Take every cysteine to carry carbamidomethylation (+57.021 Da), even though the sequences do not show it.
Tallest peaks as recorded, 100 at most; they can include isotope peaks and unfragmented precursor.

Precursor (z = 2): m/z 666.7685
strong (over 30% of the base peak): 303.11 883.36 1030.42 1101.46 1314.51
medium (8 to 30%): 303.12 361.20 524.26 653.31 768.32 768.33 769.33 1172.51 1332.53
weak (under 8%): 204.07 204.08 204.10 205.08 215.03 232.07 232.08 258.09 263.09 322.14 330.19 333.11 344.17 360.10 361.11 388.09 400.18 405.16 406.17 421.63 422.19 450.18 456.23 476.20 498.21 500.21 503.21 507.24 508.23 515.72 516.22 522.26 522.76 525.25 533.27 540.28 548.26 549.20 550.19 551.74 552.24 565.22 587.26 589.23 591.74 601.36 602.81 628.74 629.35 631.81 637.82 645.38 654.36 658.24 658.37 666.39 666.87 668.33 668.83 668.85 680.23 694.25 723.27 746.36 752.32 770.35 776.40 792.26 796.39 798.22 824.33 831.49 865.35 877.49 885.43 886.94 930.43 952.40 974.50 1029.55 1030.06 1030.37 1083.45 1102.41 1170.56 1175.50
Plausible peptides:
- [Gln->pyro-Glu]-QGYYYDPCQR	60%
- another sequence or form	40%
Precursor neutral mass: 1331.522 Da
Peaks accounted for: 658.24 b5, 1030.37 b8, 1332.53 precursor

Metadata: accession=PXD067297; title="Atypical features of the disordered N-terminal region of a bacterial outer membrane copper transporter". The sample was taken from Caulobacter vibrioides NA1000. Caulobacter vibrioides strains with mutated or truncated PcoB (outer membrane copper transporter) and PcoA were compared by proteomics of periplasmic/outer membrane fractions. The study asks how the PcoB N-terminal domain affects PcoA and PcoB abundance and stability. Recorded for this sample: strain: NA1000; medium: PYE. The digesting enzyme was trypsin. Mass spectrometer: timsTOF Pro.